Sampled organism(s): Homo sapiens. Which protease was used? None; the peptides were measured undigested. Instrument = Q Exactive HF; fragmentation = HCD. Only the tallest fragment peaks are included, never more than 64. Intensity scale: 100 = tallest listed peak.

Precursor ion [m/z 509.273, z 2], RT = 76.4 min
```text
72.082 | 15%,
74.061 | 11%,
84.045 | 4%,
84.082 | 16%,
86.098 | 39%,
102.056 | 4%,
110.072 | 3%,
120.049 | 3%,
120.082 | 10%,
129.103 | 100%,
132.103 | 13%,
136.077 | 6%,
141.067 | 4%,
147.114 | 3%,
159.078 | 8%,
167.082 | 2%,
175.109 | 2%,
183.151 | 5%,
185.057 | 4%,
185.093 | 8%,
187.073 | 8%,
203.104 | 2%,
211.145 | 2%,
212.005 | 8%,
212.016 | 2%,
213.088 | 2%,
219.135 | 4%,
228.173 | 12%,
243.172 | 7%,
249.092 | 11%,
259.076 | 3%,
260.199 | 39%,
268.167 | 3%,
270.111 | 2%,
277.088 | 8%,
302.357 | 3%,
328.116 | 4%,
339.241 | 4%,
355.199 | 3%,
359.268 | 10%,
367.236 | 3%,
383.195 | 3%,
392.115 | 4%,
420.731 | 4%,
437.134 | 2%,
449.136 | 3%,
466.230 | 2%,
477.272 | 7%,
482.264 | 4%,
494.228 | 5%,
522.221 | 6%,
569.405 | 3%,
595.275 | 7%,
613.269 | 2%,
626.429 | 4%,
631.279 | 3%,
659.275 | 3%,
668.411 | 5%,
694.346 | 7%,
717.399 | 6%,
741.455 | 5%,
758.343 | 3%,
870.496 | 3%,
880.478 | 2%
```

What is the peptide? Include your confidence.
{"M[+15.9949]EDGPIVKL": "firm, 99%"}

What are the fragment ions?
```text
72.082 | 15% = Imm-V,
74.061 | 11% = ?,
84.045 | 4% = Imm-E-H2O,
84.082 | 16% = Imm-K-NH3,
86.098 | 39% = Imm-L/I,
102.056 | 4% = Imm-E,
110.072 | 3% = ?,
120.049 | 3% = a(1),
120.082 | 10% = ?,
129.103 | 100% = ?,
132.103 | 13% = y(1),
136.077 | 6% = ?,
141.067 | 4% = ?,
147.114 | 3% = ?,
159.078 | 8% = ?,
167.082 | 2% = ?,
175.109 | 2% = ?,
183.151 | 5% = ?,
185.057 | 4% = ?,
185.093 | 8% = ?,
187.073 | 8% = ?,
203.104 | 2% = ?,
211.145 | 2% = ?,
212.005 | 8% = ?,
212.016 | 2% = ?,
213.088 | 2% = b(2)-CH4SO,
219.135 | 4% = ?,
228.173 | 12% = ?,
243.172 | 7% = y(2)-NH3,
249.092 | 11% = a(2),
259.076 | 3% = b(2)-H2O,
260.199 | 39% = y(2),
268.167 | 3% = internal-GPI,
270.111 | 2% = internal-DGP,
277.088 | 8% = b(2),
302.357 | 3% = ?,
328.116 | 4% = b(3)-CH4SO,
339.241 | 4% = ?,
355.199 | 3% = ?,
359.268 | 10% = y(3),
367.236 | 3% = internal-GPIV,
383.195 | 3% = internal-DGPI,
392.115 | 4% = b(3),
420.731 | 4% = ?,
437.134 | 2% = ?,
449.136 | 3% = b(4),
466.230 | 2% = ?,
477.272 | 7% = p-CH4SO++,
482.264 | 4% = ?,
494.228 | 5% = ?,
522.221 | 6% = ?,
569.405 | 3% = y(5),
595.275 | 7% = b(6)-CH4SO,
613.269 | 2% = ?,
626.429 | 4% = y(6),
631.279 | 3% = a(6),
659.275 | 3% = b(6),
668.411 | 5% = ?,
694.346 | 7% = b(7)-CH4SO,
717.399 | 6% = ?,
741.455 | 5% = y(7),
758.343 | 3% = b(7),
870.496 | 3% = y(8),
880.478 | 2% = ?
```

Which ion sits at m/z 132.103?
Assignment for m/z 132.103: y(1), i.e. the last residue (L), charge 1+.